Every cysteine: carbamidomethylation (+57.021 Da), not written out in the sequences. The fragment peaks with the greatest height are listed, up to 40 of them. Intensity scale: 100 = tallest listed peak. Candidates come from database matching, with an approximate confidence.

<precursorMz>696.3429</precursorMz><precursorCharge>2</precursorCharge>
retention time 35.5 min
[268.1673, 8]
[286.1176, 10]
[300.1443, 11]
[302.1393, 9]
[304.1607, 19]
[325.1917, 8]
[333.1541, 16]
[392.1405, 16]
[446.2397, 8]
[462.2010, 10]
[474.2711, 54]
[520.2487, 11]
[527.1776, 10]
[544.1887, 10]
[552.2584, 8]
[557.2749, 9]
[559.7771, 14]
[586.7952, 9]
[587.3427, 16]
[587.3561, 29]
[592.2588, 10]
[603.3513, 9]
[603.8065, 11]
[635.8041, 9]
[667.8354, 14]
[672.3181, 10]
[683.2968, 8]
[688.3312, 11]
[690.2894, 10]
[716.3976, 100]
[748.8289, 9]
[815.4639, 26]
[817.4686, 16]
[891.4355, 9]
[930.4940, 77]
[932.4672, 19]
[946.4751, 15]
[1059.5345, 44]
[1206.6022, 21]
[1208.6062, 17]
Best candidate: GQFEDVEIGIER 0.99
Mods: none
Formula: C60H94N16O22
Monoisotopic mass: 1390.6729 Da
Precursor mass error: -1.2 ppm
Explained intensity: 58%
Backbone bonds with an ion: 9 of 11
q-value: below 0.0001
From protein: Aspartyl/glutamyl-tRNA(Asn/Gln) amidotransferase subunit B (gatB, Q57DK8)
Residues: 134-145
Species: Brucella abortus
Explained peaks: 304.1607 y2; 333.1541 b3; 462.2010 b4; 474.2711 y4; 587.3561 y5; 603.8065 y10^2; 667.8354 y11^2; 716.3976 y6; 815.4639 y7; 930.4940 y8; 1059.5345 y9; 1206.6022 y10

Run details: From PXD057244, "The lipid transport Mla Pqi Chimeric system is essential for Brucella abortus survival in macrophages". Species: Brucella abortus. Protease used: trypsin. Data acquired on timsTOF Pro.